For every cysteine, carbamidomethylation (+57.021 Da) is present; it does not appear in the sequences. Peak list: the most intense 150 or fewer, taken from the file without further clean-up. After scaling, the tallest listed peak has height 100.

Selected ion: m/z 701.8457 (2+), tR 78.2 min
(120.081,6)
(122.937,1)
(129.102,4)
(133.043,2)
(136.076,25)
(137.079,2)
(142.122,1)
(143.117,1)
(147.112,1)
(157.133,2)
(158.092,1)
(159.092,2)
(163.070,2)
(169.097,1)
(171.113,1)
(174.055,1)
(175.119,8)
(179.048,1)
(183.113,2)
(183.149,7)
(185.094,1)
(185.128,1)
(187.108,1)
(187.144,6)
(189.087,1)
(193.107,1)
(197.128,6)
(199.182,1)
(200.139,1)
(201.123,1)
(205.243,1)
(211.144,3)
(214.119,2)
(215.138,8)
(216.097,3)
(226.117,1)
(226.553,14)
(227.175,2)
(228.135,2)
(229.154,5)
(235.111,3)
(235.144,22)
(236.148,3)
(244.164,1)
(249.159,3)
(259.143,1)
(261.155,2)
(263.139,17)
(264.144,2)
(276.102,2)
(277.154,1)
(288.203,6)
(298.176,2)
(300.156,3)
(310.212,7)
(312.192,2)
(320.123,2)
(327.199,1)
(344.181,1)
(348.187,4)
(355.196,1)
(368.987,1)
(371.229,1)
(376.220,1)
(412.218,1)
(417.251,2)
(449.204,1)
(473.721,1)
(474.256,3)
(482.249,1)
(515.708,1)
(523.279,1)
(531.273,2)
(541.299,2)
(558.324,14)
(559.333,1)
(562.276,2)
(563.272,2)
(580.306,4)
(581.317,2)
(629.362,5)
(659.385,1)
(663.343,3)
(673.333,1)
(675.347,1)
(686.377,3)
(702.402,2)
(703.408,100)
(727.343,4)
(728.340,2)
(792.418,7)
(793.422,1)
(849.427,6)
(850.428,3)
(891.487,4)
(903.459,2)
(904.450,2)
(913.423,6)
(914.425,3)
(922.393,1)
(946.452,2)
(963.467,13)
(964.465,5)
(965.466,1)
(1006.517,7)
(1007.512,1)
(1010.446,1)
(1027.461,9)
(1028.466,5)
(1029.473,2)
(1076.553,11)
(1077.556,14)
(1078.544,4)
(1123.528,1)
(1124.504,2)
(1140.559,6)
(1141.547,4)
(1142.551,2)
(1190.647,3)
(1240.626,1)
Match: VYLNWM(ox)YEIR (prob. 0.99)
Modifications: oxidation on M6
Elemental formula: C66H95N15O17S
Precursor mass error: +1.2 ppm
Cleavages seen: 8 of 9
Residues whose order the peaks leave open: V1-Y2
What each peak is: immonium Y 136.076, immonium Y M+1 137.079, y1-NH3 158.092, immonium W 159.092, y1 175.119, a2 235.144, a2 M+1 236.148, b2 263.139, b2 M+1 264.144, y2 288.203, b3 376.220, y3 417.251, y4-NH3 563.272, y4 580.306, y5-CH4SO 663.343, y5 727.343, y5 M+1 728.340, y6-CH4SO 849.427, y6-CH4SO M+1 850.428, y6 913.423, y6 M+1 914.425, y7-CH4SO 963.467, y7-CH4SO M+1 964.465, y7-CH4SO M+2 965.466, y7-NH3 1010.446, y7 1027.461, y7 M+1 1028.466, y7 M+2 1029.473, y8-CH4SO 1076.553, y8-CH4SO M+1 1077.556, y8-NH3 1123.528, y8 1140.559

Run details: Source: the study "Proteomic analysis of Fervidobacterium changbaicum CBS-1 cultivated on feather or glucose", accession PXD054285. The sample was taken from Fervidobacterium changbaicum. Recorded for this sample: strain: CBS-1; genome: CP026721. Proteins were cut into peptides with trypsin. Mass spectrometer used: Orbitrap Exploris 480.